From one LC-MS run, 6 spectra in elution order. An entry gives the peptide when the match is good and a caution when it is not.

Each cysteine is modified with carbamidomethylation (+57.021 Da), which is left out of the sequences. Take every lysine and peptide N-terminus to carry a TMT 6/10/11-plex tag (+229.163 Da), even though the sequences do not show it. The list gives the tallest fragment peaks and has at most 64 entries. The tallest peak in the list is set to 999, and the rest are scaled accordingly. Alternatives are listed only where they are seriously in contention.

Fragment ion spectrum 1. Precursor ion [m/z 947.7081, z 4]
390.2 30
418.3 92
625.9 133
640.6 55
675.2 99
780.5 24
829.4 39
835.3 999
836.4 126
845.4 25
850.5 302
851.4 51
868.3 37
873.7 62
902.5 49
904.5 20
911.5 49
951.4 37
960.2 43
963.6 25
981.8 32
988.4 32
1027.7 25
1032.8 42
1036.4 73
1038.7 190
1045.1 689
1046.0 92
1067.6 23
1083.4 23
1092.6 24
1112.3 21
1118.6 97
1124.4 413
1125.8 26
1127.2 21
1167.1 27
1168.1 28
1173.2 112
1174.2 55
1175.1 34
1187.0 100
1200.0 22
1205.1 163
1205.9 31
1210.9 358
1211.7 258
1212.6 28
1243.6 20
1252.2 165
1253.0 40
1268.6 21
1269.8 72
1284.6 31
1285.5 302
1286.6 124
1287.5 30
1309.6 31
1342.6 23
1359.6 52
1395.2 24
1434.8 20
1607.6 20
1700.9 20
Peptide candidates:
#1 GMP(ox)GSP(ox)GGPGNDGKP(ox)GPP(ox)GSQGESGRP(ox)GPP(ox)GPSGPR 50%
#2 GMP(ox)GSPGGP(ox)GNDGKP(ox)GPP(ox)GSQGESGRP(ox)GPP(ox)GPSGPR 5%
Marked peaks, assuming the first:
390.2 30 a2
418.3 92 b2
625.9 133 y13++
640.6 55 ?
675.2 99 b5
780.5 24 y8
829.4 39 ?
835.3 999 y24+++
836.4 126 ?
845.4 25 b7
850.5 302 b14++
851.4 51 ?
868.3 37 ?
873.7 62 ?
902.5 49 b8
904.5 20 ?
911.5 49 ?
951.4 37 ?
960.2 43 y20++
963.6 25 ?
981.8 32 ?
988.4 32 y21++
1027.7 25 ?
1032.8 42 ?
1036.4 73 ?
1038.7 190 y31+++
1045.1 689 y22++
1046.0 92 ?
1067.6 23 ?
1083.4 23 ?
1092.6 24 ?
1112.3 21 ?
1118.6 97 y34-H2O+++ or y34-NH3+++
1124.4 413 y34+++
1125.8 26 ?
1127.2 21 ?
1167.1 27 ?
1168.1 28 ?
1173.2 112 b34+++
1174.2 55 ?
1175.1 34 ?
1187.0 100 ?
1200.0 22 ?
1205.1 163 b22++
1205.9 31 ?
1210.9 358 ?
1211.7 258 ?
1212.6 28 ?
1243.6 20 ?
1252.2 165 y24++
1253.0 40 ?
1268.6 21 b12-NH3
1269.8 72 b23++
1284.6 31 ?
1285.5 302 b12
1286.6 124 b12 isotope
1287.5 30 ?
1309.6 31 y25++
1342.6 23 b13
1359.6 52 ?
1395.2 24 y27++
1434.8 20 ?
1607.6 20 ?
1700.9 20 ?

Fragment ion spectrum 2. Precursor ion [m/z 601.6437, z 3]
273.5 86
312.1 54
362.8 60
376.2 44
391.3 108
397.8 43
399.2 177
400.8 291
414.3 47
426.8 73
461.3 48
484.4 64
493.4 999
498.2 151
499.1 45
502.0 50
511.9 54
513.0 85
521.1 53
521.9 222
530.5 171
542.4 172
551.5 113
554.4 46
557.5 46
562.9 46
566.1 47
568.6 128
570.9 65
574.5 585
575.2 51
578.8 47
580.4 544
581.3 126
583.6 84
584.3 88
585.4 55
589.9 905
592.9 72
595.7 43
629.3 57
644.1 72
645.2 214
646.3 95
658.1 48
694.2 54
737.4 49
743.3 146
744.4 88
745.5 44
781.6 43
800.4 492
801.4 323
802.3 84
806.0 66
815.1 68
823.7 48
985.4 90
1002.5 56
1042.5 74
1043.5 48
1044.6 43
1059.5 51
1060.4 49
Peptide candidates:
#1 LAQSNGW(ox)GVM(ox)VSHR 90%
Marked peaks:
273.5 86 ?
312.1 54 y2
362.8 60 ?
376.2 44 ?
391.3 108 ?
397.8 43 ?
399.2 177 y3
400.8 291 ?
414.3 47 b2
426.8 73 ?
461.3 48 ?
484.4 64 ?
493.4 999 ?
498.2 151 y4
499.1 45 y4 isotope
502.0 50 ?
511.9 54 ?
513.0 85 ?
521.1 53 ?
521.9 222 ?
530.5 171 b8++
542.4 172 b3
551.5 113 ?
554.4 46 ?
557.5 46 ?
562.9 46 ?
566.1 47 ?
568.6 128 ?
570.9 65 ?
574.5 585 ?
575.2 51 ?
578.8 47 ?
580.4 544 ?
581.3 126 ?
583.6 84 ?
584.3 88 ?
585.4 55 ?
589.9 905 ?
592.9 72 ?
595.7 43 ?
629.3 57 b4
644.1 72 ?
645.2 214 y5
646.3 95 y5 isotope
658.1 48 ?
694.2 54 ?
737.4 49 b12-H2O++
743.3 146 b5
744.4 88 y6
745.5 44 y6 isotope
781.6 43 ?
800.4 492 b6
801.4 323 ?
802.3 84 ?
806.0 66 ?
815.1 68 ?
823.7 48 ?
985.4 90 ?
1002.5 56 b7
1042.5 74 ?
1043.5 48 ?
1044.6 43 ?
1059.5 51 b8
1060.4 49 ?

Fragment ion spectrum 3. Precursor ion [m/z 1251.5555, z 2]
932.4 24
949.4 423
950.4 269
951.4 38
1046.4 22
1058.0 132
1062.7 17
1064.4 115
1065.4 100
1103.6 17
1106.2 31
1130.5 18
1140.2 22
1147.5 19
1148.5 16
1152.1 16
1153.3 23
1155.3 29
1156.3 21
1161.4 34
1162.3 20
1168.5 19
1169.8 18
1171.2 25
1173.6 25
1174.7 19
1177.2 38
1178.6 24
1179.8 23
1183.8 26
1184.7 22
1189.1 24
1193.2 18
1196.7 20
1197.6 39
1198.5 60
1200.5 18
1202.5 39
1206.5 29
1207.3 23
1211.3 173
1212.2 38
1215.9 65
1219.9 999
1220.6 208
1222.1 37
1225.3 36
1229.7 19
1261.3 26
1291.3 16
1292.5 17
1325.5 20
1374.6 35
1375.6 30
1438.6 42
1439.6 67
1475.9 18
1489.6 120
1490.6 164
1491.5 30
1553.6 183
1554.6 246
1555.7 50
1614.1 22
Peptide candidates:
#1 EGICGSCAM(ox)NIN(deam)GGNTLACTR 40%
Marked peaks:
932.4 24 y9-NH3
949.4 423 y9
950.4 269 y9 isotope
951.4 38 ?
1046.4 22 ?
1058.0 132 ?
1062.7 17 ?
1064.4 115 b8 or y10
1065.4 100 ?
1103.6 17 ?
1106.2 31 ?
1130.5 18 ?
1140.2 22 ?
1147.5 19 ?
1148.5 16 ?
1152.1 16 ?
1153.3 23 ?
1155.3 29 ?
1156.3 21 ?
1161.4 34 ?
1162.3 20 ?
1168.5 19 ?
1169.8 18 ?
1171.2 25 ?
1173.6 25 ?
1174.7 19 ?
1177.2 38 ?
1178.6 24 ?
1179.8 23 ?
1183.8 26 ?
1184.7 22 ?
1189.1 24 ?
1193.2 18 ?
1196.7 20 ?
1197.6 39 ?
1198.5 60 ?
1200.5 18 ?
1202.5 39 ?
1206.5 29 ?
1207.3 23 ?
1211.3 173 b9
1212.2 38 b9 isotope
1215.9 65 ?
1219.9 999 ?
1220.6 208 ?
1222.1 37 ?
1225.3 36 ?
1229.7 19 ?
1261.3 26 ?
1291.3 16 ?
1292.5 17 ?
1325.5 20 ?
1374.6 35 ?
1375.6 30 ?
1438.6 42 ?
1439.6 67 ?
1475.9 18 ?
1489.6 120 ?
1490.6 164 ?
1491.5 30 ?
1553.6 183 b12
1554.6 246 ?
1555.7 50 ?
1614.1 22 ?

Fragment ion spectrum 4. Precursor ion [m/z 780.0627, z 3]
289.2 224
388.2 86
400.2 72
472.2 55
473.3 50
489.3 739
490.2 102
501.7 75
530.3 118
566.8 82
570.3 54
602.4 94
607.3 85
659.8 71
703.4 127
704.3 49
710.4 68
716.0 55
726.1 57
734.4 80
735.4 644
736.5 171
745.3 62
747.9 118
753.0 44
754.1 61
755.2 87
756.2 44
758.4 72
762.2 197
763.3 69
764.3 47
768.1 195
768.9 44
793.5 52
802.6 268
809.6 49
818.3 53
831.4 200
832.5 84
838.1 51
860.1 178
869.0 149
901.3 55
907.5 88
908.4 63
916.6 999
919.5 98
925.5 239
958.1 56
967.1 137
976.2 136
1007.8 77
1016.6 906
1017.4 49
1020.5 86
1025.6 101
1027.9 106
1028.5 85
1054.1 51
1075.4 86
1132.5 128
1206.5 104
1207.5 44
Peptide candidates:
#1 ITYQPSTGEGN(deam)EQTITVGGR 85%
#2 ITYQPSTGEGNEQ(deam)TITVGGR 10%
Marked peaks, assuming the first:
289.2 224 y3
388.2 86 y4
400.2 72 ?
472.2 55 ?
473.3 50 ?
489.3 739 y5
490.2 102 y5 isotope
501.7 75 ?
530.3 118 ?
566.8 82 y11++
570.3 54 ?
602.4 94 y6
607.3 85 b3
659.8 71 y13++
703.4 127 y7
704.3 49 y7 isotope
710.4 68 y14++
716.0 55 ?
726.1 57 ?
734.4 80 ?
735.4 644 b4
736.5 171 b4 isotope
745.3 62 ?
747.9 118 ?
753.0 44 ?
754.1 61 ?
755.2 87 ?
756.2 44 ?
758.4 72 ?
762.2 197 ?
763.3 69 ?
764.3 47 ?
768.1 195 ?
768.9 44 ?
793.5 52 y16-H2O++
802.6 268 y16++
809.6 49 ?
818.3 53 b13++
831.4 200 y8
832.5 84 ?
838.1 51 ?
860.1 178 b14-H2O++
869.0 149 b14++
901.3 55 ?
907.5 88 ?
908.4 63 ?
916.6 999 b15-H2O++
919.5 98 b6
925.5 239 b15++
958.1 56 ?
967.1 137 b16-H2O++
976.2 136 b16++
1007.8 77 ?
1016.6 906 b17-H2O++
1017.4 49 ?
1020.5 86 b7
1025.6 101 b17++
1027.9 106 ?
1028.5 85 ?
1054.1 51 b18++
1075.4 86 y10
1132.5 128 y11
1206.5 104 b9
1207.5 44 b9 isotope

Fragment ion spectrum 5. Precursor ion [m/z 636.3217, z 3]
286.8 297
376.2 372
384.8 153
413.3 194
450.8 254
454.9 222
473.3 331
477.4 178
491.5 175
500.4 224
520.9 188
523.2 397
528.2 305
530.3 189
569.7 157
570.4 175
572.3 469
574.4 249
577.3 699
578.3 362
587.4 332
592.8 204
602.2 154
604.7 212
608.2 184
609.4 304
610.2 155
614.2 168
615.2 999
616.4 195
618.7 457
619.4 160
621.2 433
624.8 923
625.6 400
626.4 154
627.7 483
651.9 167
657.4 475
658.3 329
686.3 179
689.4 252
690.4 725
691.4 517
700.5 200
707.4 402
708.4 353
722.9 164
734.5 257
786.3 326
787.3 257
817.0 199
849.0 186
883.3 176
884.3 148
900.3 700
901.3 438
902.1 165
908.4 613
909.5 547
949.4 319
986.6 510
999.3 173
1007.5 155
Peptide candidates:
#1 SFLIW(diox)VNEEDHTR 90%
Marked peaks:
286.8 297 ?
376.2 372 ?
384.8 153 y6-H2O++
413.3 194 y3
450.8 254 y7++
454.9 222 ?
473.3 331 ?
477.4 178 ?
491.5 175 ?
500.4 224 y8++
520.9 188 ?
523.2 397 ?
528.2 305 y4
530.3 189 ?
569.7 157 ?
570.4 175 ?
572.3 469 ?
574.4 249 ?
577.3 699 b3
578.3 362 ?
587.4 332 ?
592.8 204 ?
602.2 154 ?
604.7 212 ?
608.2 184 ?
609.4 304 y9++
610.2 155 ?
614.2 168 ?
615.2 999 ?
616.4 195 ?
618.7 457 ?
619.4 160 ?
621.2 433 ?
624.8 923 ?
625.6 400 ?
626.4 154 ?
627.7 483 ?
651.9 167 ?
657.4 475 y5
658.3 329 ?
686.3 179 ?
689.4 252 ?
690.4 725 b4 or b9++
691.4 517 ?
700.5 200 ?
707.4 402 ?
708.4 353 ?
722.9 164 ?
734.5 257 ?
786.3 326 y6
787.3 257 ?
817.0 199 ?
849.0 186 ?
883.3 176 y7-NH3
884.3 148 ?
900.3 700 y7
901.3 438 y7 isotope
902.1 165 ?
908.4 613 b5
909.5 547 ?
949.4 319 ?
986.6 510 ?
999.3 173 y8
1007.5 155 b6

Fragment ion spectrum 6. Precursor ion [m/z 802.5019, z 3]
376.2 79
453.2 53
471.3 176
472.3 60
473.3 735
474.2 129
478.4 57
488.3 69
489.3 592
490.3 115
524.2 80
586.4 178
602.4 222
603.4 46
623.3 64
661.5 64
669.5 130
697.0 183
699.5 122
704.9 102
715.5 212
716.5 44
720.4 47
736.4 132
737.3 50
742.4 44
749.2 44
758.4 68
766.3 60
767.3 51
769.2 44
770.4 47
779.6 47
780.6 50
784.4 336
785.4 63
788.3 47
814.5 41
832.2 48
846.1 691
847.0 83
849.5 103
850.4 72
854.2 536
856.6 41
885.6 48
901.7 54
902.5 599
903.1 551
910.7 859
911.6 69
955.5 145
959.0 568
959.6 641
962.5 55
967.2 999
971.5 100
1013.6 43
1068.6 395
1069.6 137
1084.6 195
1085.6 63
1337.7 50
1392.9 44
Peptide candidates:
#1 VTIAQGGVLPNIQAVLLP(ox)K 40%
Marked peaks:
376.2 79 y1
453.2 53 ?
471.3 176 y2-H2O
472.3 60 ?
473.3 735 ?
474.2 129 ?
478.4 57 ?
488.3 69 ?
489.3 592 y2
490.3 115 y2 isotope
524.2 80 ?
586.4 178 a4
602.4 222 y3
603.4 46 y3 isotope
623.3 64 ?
661.5 64 ?
669.5 130 y10++
697.0 183 b12++
699.5 122 ?
704.9 102 ?
715.5 212 y4
716.5 44 y4 isotope
720.4 47 ?
736.4 132 ?
737.3 50 ?
742.4 44 b5
749.2 44 ?
758.4 68 ?
766.3 60 ?
767.3 51 ?
769.2 44 ?
770.4 47 ?
779.6 47 ?
780.6 50 ?
784.4 336 ?
785.4 63 ?
788.3 47 ?
814.5 41 y5
832.2 48 ?
846.1 691 b15++
847.0 83 ?
849.5 103 ?
850.4 72 ?
854.2 536 ?
856.6 41 b7
885.6 48 y6
901.7 54 ?
902.5 599 b16++
903.1 551 ?
910.7 859 ?
911.6 69 ?
955.5 145 b8
959.0 568 ?
959.6 641 b17++
962.5 55 ?
967.2 999 ?
971.5 100 ?
1013.6 43 y7
1068.6 395 b9
1069.6 137 b9 isotope
1084.6 195 ?
1085.6 63 ?
1337.7 50 y10
1392.9 44 b12

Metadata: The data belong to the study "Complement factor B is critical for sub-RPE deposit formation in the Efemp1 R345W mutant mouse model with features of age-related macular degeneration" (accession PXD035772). Sampled organism(s): Mus musculus. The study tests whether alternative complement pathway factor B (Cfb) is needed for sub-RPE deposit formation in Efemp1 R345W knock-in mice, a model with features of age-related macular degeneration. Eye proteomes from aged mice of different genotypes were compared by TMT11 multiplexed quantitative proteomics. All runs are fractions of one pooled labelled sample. Whole eyes minus lens; reduction, alkylation, ethanol-chloroform precipitation, trypsin digestion, TMT11 labelling, pooled, high-pH reversed-phase fractionation into 12 fractions, SPS-MS3 on Orbitrap Fusion Lumos. Proteolytic enzyme: trypsin. The spectra come from Orbitrap Fusion Lumos, and fragmentation was by CID. Fragment m/z values are accurate only to about 0.5.